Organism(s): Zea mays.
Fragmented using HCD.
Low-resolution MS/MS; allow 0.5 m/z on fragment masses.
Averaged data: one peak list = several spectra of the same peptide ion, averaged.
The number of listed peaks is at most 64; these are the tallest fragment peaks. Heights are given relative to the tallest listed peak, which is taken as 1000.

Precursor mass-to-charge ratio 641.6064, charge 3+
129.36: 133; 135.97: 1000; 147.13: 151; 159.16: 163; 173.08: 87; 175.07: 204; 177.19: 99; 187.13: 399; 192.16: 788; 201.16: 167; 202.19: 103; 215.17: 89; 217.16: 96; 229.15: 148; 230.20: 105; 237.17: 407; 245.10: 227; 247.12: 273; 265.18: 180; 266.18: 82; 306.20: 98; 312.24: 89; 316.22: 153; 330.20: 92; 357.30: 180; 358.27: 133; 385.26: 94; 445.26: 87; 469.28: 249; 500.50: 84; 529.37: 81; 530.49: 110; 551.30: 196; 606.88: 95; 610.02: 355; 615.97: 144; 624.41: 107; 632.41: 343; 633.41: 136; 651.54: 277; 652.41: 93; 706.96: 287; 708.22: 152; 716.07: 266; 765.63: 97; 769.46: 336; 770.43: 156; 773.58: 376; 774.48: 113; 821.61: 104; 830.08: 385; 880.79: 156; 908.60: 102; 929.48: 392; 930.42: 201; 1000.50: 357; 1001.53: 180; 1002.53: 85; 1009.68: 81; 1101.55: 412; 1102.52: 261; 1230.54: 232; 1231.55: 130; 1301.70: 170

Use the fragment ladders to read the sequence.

From precursor m/z 641.6064 and charge 3+, the neutral mass comes to 1921.797 Da.

y series read C-terminus first; origin at water plus a proton (19.018):
y1 175.07: +156.05 = R
y2 306.20: +131.13 = M
y3 469.28: +163.08 = Y
y4 632.41: +163.13 = Y
y5 769.46: +137.05 = H
y(n) 929.48: +160.02 = perhaps C + G (order unknown)
y(n) 1000.50: +71.02 = A
y(n) 1101.55: +101.05 = T
y(n) 1230.54: +128.99 = E
y(n) 1301.70: +71.16 = A
Remaining mass between the last y ion and MH+: 621.10 = an unread stretch

The steps fix [621.10]AETA[160.02]HYYMR, where a mass stands for residues that they leave open.

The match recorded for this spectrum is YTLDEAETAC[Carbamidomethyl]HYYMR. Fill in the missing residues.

Gap 621.10 -> YTLDE (621.265)
Gap 160.02 -> C[Carbamidomethyl] (160.031)
Calculated mass 1921.797 Da; observed 1921.797 Da.

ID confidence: very high, 99%
Peaks accounted for: 135.97 Imm-Y; 1101.55 y8+; 237.17 a2+; 929.48 y6+; 830.08 y13++; 773.58 y12++; 1000.50 y7+; 632.41 y4+; 769.46 y5+; 651.54 y10++; 247.12 b2-H2O+ or b4++; 716.07 y11++; 1102.52 y8+ isotope; 469.28 y3+; 1230.54 y9+; 175.07 y1+; 930.42 y6+ isotope; 551.30 y8++; 265.18 b2+; 1001.53 y7+ isotope; 1301.70 y10+; 770.43 y5+ isotope; 880.79 y14++; 615.97 y9++; 633.41 y4+ isotope; 1231.55 y9+ isotope; 306.20 y2+; 606.88 y9-H2O++; 385.26 y5++